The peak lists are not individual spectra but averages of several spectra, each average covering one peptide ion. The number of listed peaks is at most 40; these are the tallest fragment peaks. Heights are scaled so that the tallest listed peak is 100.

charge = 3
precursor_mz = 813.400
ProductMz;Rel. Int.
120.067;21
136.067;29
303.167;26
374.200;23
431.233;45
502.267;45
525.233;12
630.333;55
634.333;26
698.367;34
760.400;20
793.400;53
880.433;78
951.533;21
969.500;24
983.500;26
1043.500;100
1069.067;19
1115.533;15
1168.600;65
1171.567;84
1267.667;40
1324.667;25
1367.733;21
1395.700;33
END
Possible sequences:
1) GQWRPLSVEDVGAYSYQAGAAGR (99%)
Modifications: none | Molecular formula: C107H160N32O34 | Calculated monoisotopic mass: 2437.1775 Da | Protein's organism: Rattus norvegicus | Order not fixed by the main ion series: G1-D10, A21-R23
Peak annotations: 303.167 -> y3, 374.200 -> y4, 431.233 -> y5, 502.267 -> y6, 630.333 -> y7, 634.333 -> b11++, 698.367 -> b13++, 793.400 -> y8, 880.433 -> y9, 1043.500 -> y10, 1168.600 -> b10, 1171.567 -> y12, 1267.667 -> b11, 1324.667 -> b12, 1367.733 -> a13, 1395.700 -> b13

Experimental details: Taxon: Rattus norvegicus. The peptide ions were fragmented by CID.